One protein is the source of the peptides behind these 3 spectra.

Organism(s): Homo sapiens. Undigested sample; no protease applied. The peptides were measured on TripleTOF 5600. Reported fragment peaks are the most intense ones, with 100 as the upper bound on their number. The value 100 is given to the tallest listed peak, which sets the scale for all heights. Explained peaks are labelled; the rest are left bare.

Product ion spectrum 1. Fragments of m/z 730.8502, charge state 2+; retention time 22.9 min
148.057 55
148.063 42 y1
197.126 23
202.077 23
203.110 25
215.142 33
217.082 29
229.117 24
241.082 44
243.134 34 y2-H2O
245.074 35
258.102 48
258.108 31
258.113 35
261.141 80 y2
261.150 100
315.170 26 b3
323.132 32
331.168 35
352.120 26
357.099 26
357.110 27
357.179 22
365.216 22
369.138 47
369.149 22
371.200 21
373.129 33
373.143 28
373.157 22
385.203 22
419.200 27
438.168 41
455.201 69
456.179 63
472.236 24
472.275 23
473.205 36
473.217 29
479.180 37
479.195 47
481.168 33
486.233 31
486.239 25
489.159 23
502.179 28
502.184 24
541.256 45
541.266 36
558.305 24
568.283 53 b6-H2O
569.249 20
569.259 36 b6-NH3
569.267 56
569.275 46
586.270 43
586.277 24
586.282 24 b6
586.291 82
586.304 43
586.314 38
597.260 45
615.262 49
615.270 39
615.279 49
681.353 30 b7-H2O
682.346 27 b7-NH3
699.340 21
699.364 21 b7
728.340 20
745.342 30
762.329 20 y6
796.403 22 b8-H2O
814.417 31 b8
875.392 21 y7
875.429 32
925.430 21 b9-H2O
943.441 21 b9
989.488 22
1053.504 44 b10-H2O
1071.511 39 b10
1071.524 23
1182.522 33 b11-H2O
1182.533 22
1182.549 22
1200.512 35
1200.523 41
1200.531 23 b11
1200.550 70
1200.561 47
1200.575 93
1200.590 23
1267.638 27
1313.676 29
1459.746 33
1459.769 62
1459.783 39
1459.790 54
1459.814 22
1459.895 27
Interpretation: INSDGVLDEQELE [99%]

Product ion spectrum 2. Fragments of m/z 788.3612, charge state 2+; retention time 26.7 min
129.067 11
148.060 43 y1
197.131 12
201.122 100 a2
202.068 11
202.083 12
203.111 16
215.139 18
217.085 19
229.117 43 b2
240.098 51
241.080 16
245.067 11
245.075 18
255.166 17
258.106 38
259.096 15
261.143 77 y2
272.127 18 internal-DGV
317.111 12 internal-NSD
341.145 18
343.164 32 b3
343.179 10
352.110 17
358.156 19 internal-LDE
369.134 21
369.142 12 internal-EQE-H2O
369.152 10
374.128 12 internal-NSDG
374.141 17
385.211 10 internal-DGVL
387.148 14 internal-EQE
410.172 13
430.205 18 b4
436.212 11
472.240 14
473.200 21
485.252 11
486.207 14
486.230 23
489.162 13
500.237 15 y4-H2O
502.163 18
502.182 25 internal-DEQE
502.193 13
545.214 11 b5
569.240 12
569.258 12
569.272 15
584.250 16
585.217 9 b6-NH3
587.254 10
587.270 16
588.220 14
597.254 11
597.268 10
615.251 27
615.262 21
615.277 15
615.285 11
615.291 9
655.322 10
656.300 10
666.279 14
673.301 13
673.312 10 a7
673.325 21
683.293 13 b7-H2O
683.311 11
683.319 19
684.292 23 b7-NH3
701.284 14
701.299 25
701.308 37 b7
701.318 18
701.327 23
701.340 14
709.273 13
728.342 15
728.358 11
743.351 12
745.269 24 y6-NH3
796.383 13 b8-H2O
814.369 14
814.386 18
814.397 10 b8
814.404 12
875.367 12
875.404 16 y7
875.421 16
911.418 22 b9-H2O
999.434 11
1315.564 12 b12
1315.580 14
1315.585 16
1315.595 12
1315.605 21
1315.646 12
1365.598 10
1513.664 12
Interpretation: DINSDGVLDEQELE [99%]

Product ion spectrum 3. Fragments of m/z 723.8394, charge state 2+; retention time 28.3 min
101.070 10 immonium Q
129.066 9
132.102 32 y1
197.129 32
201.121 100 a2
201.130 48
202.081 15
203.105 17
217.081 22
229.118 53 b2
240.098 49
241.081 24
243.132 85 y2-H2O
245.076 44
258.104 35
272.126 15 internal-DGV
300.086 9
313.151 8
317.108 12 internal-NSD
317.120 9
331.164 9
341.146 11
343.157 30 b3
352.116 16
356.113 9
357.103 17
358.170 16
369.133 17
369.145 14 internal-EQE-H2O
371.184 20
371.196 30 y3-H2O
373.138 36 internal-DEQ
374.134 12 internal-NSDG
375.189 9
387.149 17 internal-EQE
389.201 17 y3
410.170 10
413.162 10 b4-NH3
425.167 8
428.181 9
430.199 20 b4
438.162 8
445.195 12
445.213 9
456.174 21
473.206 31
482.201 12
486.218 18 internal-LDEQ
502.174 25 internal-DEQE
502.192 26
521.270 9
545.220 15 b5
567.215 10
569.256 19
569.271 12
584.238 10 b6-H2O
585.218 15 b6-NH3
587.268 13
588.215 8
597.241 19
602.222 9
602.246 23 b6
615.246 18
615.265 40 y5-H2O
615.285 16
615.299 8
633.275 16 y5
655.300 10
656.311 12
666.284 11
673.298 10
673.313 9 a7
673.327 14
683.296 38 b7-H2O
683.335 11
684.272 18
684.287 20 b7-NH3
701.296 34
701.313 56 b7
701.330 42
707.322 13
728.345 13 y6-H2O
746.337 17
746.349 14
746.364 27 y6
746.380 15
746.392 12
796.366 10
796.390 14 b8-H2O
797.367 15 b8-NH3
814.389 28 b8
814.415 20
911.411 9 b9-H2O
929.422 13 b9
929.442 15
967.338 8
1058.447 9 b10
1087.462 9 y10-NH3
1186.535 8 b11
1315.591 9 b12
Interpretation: DINSDGVLDEQEL [99%]

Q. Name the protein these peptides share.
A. Nucleobindin-1 (NUCB1, Q02818).

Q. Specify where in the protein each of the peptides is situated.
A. DINSDGVLDEQEL (253-265), DINSDGVLDEQELE (253-266), INSDGVLDEQELE (254-266).

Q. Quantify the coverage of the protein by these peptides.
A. 14 of 461 residues (3%).